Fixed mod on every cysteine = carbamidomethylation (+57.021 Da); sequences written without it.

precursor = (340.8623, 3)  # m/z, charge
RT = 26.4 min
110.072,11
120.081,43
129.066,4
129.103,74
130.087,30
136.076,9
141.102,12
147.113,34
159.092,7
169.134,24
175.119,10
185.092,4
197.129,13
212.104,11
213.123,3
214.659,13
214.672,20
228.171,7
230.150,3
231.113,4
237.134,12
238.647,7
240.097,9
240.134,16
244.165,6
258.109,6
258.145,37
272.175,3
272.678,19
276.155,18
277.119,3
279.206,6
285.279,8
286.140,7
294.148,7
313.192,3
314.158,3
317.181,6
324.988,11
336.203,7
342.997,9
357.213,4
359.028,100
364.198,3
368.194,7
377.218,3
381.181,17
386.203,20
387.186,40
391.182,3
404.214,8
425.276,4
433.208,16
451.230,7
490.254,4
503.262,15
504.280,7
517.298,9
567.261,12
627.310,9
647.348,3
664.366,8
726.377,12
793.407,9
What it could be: {"VKEFLQEK": "99%"}
Mods: none
Elemental formula: C47H77N11O14
Intensity explained: 40%
Bond coverage: 6 of 7
Measured neutral mass: 1019.565 Da
Order not shown by the fragments: V1-K2
Labelled peaks: immonium F (120.08) | y1-H2O (129.10) | y1-NH3 (130.09) | y1 (147.11) | b2 (228.17) | y2-H2O (258.15) | y2 (276.16) | b3 (357.21) | y3-H2O (386.20) | y3-NH3 (387.19) | y3 (404.21) | b4 (504.28) | y4 (517.30) | y5 (664.37) | y6 (793.41)
Probable second peptide in the scan: VPVVHVDEK/3 at m/z 341.19, with b2 (197.13) | y3 (391.18) | y4 (490.25) | y5 (627.31) | y6 (726.38)

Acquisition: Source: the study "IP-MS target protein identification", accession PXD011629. Experimental condition: material: SDS-PAGE gel band of immunoprecipitate; treatment: immunoprecipitation with monoclonal antibody; extract: antibody pull-down, in-gel digest. Proteins were digested with trypsin. Fragmentation was done with HCD.